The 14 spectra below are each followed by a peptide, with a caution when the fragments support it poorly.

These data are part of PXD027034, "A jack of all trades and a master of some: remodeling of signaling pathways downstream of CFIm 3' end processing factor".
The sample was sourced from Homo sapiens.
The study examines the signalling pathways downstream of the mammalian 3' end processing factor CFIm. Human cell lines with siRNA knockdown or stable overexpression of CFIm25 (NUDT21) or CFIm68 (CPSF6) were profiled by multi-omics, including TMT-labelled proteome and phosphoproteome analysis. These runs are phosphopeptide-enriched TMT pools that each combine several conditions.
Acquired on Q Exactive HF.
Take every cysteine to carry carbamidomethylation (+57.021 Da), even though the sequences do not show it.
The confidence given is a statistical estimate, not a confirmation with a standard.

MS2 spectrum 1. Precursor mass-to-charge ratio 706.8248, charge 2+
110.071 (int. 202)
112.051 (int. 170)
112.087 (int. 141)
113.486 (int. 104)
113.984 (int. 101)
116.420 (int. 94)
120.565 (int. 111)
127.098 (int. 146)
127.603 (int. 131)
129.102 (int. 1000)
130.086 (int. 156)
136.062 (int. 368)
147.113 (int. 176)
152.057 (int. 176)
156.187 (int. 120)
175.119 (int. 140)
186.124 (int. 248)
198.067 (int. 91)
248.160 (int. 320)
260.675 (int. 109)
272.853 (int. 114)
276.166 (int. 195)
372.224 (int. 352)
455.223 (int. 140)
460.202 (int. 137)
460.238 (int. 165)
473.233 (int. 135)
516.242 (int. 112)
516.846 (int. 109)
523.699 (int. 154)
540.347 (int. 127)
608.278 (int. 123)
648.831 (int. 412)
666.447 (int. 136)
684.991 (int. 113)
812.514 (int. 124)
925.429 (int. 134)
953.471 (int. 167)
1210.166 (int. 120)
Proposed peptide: unidentified
Measured neutral mass: 1411.635 Da

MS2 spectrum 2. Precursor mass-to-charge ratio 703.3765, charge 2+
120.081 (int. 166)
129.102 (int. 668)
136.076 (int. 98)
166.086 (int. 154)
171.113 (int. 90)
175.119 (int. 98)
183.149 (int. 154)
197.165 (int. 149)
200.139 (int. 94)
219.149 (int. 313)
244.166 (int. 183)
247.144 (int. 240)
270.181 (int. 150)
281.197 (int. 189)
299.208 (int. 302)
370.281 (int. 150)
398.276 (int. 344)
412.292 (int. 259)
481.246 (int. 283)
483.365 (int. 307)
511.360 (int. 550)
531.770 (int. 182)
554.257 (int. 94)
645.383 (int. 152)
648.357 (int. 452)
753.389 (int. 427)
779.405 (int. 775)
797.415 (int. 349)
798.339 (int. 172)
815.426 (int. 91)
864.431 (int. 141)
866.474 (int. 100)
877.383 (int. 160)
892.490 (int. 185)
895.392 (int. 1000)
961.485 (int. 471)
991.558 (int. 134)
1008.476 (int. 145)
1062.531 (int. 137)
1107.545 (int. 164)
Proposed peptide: no peptide assigned
Measured neutral mass: 1404.738 Da

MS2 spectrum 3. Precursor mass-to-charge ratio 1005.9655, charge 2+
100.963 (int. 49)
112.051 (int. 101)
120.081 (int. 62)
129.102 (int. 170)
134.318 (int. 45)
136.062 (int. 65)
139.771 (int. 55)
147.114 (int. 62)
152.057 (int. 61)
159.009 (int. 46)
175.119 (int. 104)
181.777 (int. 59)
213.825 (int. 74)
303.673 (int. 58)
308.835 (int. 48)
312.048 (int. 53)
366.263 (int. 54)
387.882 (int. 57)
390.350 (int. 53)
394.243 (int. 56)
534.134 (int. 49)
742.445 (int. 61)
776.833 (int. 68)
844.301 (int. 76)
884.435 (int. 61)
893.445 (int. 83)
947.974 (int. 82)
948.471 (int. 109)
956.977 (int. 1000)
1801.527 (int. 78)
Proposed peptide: no reliable match
Measured neutral mass: 2009.916 Da

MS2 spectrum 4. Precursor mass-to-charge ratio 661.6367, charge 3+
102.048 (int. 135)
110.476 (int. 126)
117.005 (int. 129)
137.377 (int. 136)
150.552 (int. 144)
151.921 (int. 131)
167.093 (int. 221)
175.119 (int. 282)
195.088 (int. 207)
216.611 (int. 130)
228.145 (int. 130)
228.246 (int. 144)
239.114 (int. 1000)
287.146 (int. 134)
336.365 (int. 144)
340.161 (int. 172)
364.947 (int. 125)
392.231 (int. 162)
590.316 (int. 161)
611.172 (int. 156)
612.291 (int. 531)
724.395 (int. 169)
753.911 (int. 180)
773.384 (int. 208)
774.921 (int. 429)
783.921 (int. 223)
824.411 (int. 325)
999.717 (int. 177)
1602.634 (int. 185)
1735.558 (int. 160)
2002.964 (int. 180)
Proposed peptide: not identified
Measured neutral mass: 1981.888 Da

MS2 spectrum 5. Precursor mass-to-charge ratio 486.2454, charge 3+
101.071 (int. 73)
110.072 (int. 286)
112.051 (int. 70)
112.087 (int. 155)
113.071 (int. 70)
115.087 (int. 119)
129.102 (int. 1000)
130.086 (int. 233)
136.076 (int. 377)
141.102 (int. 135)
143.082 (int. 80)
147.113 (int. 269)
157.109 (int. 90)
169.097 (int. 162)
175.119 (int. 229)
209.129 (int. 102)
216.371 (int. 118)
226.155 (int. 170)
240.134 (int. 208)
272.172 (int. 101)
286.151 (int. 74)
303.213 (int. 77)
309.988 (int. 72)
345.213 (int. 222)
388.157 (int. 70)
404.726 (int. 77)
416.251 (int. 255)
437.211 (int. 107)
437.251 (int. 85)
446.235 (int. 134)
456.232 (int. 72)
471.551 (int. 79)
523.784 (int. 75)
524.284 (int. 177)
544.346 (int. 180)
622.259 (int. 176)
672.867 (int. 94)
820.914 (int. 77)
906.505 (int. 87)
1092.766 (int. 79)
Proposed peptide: KPSS[Phospho]AAYQKAPTK [0.65]; alternatively KPS[Phospho]SAAYQKAPTK [0.30]
From protein: Syndecan-2 (SDC2, P34741)
Protein's organism: Homo sapiens
Measured neutral mass: 1455.714 Da
Ions assigned (best match): imm Q (101.071), y1-H2O (129.102), y1-NH3 (130.086), imm Y (136.076), y1 (147.113), b2-NH3 (209.129), b2 (226.155), y3 (345.213), y4 (416.251), y10-H3PO4²⁺ (523.784), b6-H3PO4 (524.284), y5 (544.346), b6 (622.259), y8 (906.505)

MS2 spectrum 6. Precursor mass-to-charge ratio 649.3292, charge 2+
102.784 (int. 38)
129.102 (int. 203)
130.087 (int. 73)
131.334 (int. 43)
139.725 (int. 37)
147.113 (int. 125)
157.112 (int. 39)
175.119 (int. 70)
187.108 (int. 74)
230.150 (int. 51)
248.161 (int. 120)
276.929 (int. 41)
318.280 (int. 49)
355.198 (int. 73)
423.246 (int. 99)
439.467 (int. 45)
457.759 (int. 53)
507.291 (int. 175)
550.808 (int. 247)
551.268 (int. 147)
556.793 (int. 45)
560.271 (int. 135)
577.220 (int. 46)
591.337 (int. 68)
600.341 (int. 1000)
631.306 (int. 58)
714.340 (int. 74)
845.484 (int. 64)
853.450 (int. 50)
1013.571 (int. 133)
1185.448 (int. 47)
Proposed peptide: none found
Measured neutral mass: 1296.644 Da

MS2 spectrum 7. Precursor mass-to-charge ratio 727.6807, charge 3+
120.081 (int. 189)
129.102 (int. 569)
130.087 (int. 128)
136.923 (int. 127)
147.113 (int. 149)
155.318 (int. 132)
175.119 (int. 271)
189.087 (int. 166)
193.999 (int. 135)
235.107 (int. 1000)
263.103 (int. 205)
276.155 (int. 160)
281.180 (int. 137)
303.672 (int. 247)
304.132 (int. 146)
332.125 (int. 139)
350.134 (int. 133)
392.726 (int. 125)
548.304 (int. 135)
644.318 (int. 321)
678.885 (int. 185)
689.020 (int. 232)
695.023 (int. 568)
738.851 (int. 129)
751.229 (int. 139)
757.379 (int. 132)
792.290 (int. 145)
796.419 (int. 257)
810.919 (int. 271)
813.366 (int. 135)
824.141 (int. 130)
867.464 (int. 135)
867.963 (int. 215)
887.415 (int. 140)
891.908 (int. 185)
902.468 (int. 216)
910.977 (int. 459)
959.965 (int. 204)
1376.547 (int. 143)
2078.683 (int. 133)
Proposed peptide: unassigned
Measured neutral mass: 2180.020 Da

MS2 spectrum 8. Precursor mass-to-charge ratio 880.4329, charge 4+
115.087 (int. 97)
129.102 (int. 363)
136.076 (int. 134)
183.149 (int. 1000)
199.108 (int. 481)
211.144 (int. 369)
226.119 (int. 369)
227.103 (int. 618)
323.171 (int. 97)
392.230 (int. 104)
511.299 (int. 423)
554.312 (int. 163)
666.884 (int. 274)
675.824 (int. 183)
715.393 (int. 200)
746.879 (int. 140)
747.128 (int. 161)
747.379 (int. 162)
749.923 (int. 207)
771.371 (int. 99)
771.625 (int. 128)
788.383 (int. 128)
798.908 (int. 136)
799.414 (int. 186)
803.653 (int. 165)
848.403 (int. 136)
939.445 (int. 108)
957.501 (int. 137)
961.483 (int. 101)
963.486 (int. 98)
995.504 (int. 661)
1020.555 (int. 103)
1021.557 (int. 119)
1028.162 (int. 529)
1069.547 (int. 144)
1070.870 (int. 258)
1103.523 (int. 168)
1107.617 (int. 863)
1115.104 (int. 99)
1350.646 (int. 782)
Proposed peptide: unidentified
Measured neutral mass: 3517.702 Da

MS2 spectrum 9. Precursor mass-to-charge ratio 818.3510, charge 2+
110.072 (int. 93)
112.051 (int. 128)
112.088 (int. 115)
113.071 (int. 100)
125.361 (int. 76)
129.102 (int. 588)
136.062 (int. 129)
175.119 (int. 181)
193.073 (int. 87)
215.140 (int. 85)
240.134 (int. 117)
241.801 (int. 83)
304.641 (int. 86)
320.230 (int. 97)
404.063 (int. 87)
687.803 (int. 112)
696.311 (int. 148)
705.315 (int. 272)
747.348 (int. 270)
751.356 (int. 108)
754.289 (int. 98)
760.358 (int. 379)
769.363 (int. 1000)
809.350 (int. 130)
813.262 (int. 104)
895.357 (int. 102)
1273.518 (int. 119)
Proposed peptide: none found
Measured neutral mass: 1634.687 Da

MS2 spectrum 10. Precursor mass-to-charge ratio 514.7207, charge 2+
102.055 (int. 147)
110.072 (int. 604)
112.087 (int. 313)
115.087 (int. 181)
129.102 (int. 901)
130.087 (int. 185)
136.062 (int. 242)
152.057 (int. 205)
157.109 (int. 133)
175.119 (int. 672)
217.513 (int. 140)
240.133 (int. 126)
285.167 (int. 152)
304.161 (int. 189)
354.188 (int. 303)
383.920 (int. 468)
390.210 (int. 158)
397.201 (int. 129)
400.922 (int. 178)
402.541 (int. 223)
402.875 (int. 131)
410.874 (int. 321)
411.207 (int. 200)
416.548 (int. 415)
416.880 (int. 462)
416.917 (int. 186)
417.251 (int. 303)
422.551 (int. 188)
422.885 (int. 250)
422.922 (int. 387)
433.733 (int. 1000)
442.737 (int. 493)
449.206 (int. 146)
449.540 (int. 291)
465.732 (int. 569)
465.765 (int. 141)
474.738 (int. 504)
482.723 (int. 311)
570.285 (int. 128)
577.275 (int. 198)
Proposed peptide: no reliable match
Measured neutral mass: 1027.427 Da

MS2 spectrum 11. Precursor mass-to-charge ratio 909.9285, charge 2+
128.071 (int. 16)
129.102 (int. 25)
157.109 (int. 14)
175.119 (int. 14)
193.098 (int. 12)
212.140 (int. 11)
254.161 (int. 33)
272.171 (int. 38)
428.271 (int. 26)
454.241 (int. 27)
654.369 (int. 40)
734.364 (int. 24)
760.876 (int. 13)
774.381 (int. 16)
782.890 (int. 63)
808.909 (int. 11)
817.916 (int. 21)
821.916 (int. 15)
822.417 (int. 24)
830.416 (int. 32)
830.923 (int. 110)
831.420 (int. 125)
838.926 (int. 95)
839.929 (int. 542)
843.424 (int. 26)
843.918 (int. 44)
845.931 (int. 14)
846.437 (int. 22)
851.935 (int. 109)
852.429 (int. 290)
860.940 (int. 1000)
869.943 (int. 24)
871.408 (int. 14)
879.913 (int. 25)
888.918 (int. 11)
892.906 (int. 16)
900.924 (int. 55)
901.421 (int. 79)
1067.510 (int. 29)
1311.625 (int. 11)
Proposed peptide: no peptide assigned
Measured neutral mass: 1817.842 Da

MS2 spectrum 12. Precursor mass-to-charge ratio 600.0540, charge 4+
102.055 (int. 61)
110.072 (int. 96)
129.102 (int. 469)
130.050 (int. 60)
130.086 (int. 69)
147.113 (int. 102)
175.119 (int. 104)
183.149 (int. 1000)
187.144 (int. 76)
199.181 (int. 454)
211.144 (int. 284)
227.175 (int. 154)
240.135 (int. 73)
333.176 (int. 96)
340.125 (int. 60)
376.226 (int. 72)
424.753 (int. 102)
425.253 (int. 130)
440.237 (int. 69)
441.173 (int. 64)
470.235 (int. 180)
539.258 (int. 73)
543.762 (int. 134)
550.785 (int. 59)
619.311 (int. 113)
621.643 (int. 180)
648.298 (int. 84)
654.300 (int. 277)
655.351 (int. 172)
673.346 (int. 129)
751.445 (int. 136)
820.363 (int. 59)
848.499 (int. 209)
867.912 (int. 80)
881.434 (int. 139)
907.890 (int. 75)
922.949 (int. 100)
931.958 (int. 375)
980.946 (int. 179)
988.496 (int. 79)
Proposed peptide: unidentified
Measured neutral mass: 2396.187 Da

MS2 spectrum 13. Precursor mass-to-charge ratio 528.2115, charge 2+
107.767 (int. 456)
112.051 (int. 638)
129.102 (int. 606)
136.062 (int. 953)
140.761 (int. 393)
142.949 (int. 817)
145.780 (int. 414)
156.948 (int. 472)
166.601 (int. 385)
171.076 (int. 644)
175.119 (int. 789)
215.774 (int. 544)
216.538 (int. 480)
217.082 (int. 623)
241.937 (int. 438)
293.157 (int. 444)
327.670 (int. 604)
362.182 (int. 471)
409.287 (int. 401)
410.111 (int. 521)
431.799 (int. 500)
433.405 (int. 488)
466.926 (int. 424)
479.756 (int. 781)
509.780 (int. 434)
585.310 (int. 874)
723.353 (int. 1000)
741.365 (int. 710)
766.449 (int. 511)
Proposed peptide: unassigned
Measured neutral mass: 1054.408 Da

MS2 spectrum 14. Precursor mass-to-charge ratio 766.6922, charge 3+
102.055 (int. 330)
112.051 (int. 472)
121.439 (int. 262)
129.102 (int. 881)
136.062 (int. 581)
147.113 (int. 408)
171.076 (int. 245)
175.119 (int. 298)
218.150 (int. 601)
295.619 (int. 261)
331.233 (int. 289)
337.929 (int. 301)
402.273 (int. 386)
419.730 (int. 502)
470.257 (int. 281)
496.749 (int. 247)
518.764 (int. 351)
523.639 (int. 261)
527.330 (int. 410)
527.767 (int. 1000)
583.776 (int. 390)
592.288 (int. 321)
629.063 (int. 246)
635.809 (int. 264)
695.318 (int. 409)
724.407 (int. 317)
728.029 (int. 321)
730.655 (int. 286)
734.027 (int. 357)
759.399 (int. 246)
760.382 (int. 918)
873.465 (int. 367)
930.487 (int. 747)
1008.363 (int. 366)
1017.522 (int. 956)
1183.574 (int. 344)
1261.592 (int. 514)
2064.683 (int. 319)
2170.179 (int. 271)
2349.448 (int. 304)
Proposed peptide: RKELS[Phospho]QNTDESGLNDEAIAK [0.95]
Monoisotopic mass: 2297.0536 Da
Backbone bonds with an ion: 10 of 19
From protein: Replication factor C subunit 1 (RFC1, P35251)
Protein's organism: Homo sapiens
Measured neutral mass: 2297.055 Da
Order not shown by the fragments: R1-L4, S5-T8, D9-E10, N14-E16
Ions assigned: imm E (102.055), y1-H2O (129.102), y1 (147.113), y2 (218.150), y3 (331.233), y4 (402.273), b7-H3PO4²⁺ (419.730), b8-H3PO4²⁺ (470.257), b4 (527.330), b9-H3PO4²⁺ (527.767), b10-H3PO4²⁺ (592.288), b11-H3PO4²⁺ (635.809), b6-H3PO4 (724.407), precursor-H3PO4³⁺ (734.027), y7 (760.382), y8 (873.465), y9 (930.487), y10 (1017.522), b10-H3PO4 (1183.574), y12 (1261.592)